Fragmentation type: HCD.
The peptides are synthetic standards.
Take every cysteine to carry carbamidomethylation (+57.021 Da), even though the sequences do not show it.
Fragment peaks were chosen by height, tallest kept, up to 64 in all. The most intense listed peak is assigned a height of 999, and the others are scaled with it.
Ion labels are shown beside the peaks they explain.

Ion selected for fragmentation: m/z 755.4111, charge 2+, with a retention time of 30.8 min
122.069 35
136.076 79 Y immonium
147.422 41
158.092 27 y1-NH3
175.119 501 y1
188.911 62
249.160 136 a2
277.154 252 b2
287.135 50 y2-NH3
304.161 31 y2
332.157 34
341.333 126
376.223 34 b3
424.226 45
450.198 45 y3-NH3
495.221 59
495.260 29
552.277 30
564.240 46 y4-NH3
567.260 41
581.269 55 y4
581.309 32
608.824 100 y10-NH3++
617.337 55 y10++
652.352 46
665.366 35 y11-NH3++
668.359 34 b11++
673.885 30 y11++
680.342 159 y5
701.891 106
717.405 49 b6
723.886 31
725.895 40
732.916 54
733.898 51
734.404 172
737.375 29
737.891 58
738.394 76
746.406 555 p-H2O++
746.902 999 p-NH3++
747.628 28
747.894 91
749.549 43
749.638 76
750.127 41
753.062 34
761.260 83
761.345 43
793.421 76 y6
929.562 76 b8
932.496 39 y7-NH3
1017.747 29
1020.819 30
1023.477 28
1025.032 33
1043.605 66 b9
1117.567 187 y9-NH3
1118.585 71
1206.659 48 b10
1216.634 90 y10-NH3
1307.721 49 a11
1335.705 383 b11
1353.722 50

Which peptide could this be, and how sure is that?
YLVGQRLVNYER
Confidence in the match: almost certain, 99%
Close rivals: none found

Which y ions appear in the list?
y1, y2, y4, y5, y6, y10 and y11.